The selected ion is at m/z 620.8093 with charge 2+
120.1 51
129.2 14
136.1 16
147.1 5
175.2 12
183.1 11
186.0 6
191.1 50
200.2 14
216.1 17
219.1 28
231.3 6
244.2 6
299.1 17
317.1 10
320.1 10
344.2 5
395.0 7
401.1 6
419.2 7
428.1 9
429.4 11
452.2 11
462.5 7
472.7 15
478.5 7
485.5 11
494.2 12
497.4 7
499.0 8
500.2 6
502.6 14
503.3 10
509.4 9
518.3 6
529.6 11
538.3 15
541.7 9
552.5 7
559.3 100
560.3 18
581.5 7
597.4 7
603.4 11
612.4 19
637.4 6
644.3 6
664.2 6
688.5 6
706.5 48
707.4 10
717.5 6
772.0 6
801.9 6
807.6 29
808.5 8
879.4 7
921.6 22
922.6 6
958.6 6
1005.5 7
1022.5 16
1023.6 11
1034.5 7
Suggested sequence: FATNTFPTWR
Estimated confidence: 99%
Other candidates: n/a
Matched intensity: 45%
Cleavages seen: 6 of 9
Residues the ladder does not order: F1-A2, P7-W9
Peak assignments: 175.2 y1; 559.3 y4; 706.5 y5; 807.6 y6; 921.6 y7; 1022.5 y8; 219.1 b2; 320.1 b3; 344.2 y2-NH3; 688.5 y5-H2O; 1005.5 y8-NH3; 518.3 b5-NH3; 191.1 a2; 560.3 y4+i; 707.4 y5+i; 808.5 y6+i; 922.6 y7+i; 1023.6 y8+i

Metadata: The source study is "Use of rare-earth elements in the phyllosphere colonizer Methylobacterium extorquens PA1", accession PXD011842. Taxon: Methylorubrum extorquens PA1. Conditions of this sample: strain: PA1; material: bacterial cells. The enzyme used for digestion was trypsin. Which instrument and fragmentation? Orbitrap Fusion and HCD. Fragments were measured at unit resolution, so match them within 0.5 m/z.